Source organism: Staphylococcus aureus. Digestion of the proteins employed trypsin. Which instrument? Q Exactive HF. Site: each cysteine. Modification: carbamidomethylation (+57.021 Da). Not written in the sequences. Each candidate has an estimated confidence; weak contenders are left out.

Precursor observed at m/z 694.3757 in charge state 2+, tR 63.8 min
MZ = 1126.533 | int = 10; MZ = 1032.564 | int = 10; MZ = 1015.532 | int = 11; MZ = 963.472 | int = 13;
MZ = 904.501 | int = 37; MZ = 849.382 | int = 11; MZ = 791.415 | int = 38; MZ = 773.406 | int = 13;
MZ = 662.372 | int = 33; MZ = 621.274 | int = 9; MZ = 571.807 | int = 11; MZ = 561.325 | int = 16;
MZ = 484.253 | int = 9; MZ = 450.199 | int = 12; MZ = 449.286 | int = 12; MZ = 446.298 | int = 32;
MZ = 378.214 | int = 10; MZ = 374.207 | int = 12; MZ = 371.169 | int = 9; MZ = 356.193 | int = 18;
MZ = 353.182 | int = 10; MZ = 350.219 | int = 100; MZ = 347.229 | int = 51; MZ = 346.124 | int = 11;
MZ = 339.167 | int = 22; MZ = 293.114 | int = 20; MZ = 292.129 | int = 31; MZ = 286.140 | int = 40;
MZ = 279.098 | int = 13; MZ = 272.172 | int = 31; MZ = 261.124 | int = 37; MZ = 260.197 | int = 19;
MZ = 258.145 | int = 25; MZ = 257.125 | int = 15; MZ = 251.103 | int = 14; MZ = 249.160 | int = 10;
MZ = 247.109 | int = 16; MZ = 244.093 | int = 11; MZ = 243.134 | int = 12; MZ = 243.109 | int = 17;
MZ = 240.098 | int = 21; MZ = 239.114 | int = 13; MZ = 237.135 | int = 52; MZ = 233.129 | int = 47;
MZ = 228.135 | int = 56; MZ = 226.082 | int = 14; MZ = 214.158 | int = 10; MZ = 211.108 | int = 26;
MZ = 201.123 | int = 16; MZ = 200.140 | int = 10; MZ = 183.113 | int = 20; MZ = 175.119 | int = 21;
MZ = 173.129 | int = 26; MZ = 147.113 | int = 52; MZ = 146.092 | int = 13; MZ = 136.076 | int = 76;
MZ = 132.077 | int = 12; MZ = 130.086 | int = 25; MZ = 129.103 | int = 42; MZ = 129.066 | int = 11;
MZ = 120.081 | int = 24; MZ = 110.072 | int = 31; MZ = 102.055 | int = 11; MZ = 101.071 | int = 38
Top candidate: LNQQLETDVSLK, almost certain
Chemical formula: C59H102N16O22
Calculated monoisotopic mass: 1386.7355 Da
Share of listed intensity explained: 40%
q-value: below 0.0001
Residues the ladder does not order: L1-N2
What each peak is: 228.135 b2 | 147.113 y1 | 347.229 y3 | 129.103 y1-H2O | 101.071 imm. Q | 791.415 y7 | 904.501 y8 | 662.372 y6 | 446.298 y4 | 211.108 b2-NH3 | 130.086 y1-NH3 | 339.167 b3-NH3 | 260.197 y2 | 356.193 b3 | 561.325 y5 | 773.406 y7-H2O | 1015.532 y9-NH3 | 571.807 y10-H2O^2 | 102.055 imm. E | 346.124 int(ETD) | 1032.564 y9 | 200.140 a2 | 484.253 b4 | 371.169 int(NQQ)